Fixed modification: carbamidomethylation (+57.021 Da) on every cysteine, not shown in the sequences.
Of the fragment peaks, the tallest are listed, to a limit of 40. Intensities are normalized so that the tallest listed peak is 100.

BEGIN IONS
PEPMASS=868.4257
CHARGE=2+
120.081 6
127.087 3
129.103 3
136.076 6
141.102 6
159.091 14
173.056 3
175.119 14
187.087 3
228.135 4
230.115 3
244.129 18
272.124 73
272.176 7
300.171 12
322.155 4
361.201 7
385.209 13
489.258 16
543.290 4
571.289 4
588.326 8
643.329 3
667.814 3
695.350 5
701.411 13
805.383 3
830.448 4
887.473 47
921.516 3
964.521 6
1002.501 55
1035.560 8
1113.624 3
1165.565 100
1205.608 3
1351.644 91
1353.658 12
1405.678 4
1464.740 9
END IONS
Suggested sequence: DGVIWYDGELVQWR (very high, 99%)
Mods: none | Formula: C81H114N20O23 | Calculated monoisotopic mass: 1734.8366 Da | Mass error: +0.2 ppm | Bond coverage: 12 of 13 | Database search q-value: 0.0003 | Order taken from the database: D1-G2
Annotation: y1 (175.119), y2 (361.201), y3 (489.258), y4 (588.326), y5 (701.411), y6 (830.448), y7 (887.473), y8 (1002.501), y9 (1165.565), y10 (1351.644), y11 (1464.740), b2 (173.056), b3 (272.124), b4 (385.209), b5 (571.289), y10-NH3++ (667.814), a3 (244.129), a5 (543.290), internal VQ (228.135), internal IW-CO (272.176), internal IW (300.171), imm(Y) (136.076), imm(W) (159.091)

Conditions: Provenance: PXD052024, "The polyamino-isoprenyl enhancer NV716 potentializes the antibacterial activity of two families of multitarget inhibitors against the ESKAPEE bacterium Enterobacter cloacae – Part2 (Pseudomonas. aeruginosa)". Source organism: Pseudomonas aeruginosa BWHPSA046. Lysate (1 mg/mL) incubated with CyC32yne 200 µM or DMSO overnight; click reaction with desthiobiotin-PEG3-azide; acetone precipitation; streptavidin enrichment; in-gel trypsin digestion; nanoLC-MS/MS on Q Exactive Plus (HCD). Experimental condition: strain: PAO1; material: total cell lysate; extract: streptavidin enrichment of desthiobiotin-clicked proteins. Digestion was done with trypsin. Analysis was carried out on Q Exactive Plus. Fragment m/z values are singly charged equivalents where a charge could be assigned, and as recorded otherwise.